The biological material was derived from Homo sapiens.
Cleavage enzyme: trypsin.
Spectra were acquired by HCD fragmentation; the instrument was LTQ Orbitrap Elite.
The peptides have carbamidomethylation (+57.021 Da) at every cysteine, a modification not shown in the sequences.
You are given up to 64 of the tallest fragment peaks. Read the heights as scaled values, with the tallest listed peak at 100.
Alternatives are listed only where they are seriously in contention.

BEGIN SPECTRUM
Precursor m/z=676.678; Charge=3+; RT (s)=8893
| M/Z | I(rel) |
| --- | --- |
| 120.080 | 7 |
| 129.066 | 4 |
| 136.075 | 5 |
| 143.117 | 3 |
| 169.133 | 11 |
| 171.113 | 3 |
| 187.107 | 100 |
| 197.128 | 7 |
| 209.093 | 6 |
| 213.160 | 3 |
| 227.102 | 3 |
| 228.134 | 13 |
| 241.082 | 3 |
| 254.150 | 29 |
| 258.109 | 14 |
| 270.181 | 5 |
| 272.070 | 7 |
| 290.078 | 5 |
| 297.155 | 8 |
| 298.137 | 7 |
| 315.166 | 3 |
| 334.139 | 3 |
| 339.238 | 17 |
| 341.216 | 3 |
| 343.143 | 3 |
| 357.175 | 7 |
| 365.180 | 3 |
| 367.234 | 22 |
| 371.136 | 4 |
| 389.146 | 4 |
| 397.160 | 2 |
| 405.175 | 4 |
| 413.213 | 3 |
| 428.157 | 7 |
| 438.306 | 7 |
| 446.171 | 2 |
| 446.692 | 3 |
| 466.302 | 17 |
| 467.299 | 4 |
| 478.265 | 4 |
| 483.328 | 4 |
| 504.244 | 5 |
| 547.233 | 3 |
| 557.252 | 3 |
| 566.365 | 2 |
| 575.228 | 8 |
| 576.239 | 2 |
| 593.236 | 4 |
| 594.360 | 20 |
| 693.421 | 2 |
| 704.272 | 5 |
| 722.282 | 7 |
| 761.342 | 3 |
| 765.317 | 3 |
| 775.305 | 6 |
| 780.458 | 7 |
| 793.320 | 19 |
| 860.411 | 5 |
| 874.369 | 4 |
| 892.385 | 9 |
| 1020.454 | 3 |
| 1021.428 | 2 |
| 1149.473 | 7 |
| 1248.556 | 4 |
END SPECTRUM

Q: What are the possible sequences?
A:
1) ECVGFEAVQEVPVGLVQPA (confidence 0.99)

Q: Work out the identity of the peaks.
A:
| m/z | ion |
|---|---|
| 120.080 | imm F |
| 143.117 | internal AV-CO |
| 169.133 | internal VP-CO |
| 171.113 | internal AV |
| 187.107 | y2 |
| 197.128 | internal VP |
| 213.160 | internal LV |
| 228.134 | internal VQ |
| 254.150 | internal PVG |
| 258.109 | internal QE |
| 270.181 | internal VGL |
| 272.070 | b2-H2O |
| 290.078 | b2 |
| 297.155 | y3-H2O |
| 298.137 | y3-NH3 |
| 315.166 | y3 |
| 334.139 | internal GFE |
| 341.216 | internal LVQ |
| 357.175 | internal VQE |
| 367.234 | internal PVGL |
| 371.136 | b3-H2O |
| 389.146 | b3 |
| 405.175 | internal GFEA |
| 428.157 | b4-H2O |
| 446.171 | b4 |
| 466.302 | internal PVGLV |
| 575.228 | b5-H2O |
| 593.236 | b5 |
| 594.360 | internal PVGLVQ |
| 704.272 | b6-H2O |
| 722.282 | b6 |
| 765.317 | a7 |
| 775.305 | b7-H2O |
| 780.458 | y8 |
| 793.320 | b7 |
| 874.369 | b8-H2O |
| 892.385 | b8 |
| 1020.454 | b9 |
| 1149.473 | b10 |
| 1248.556 | b11 |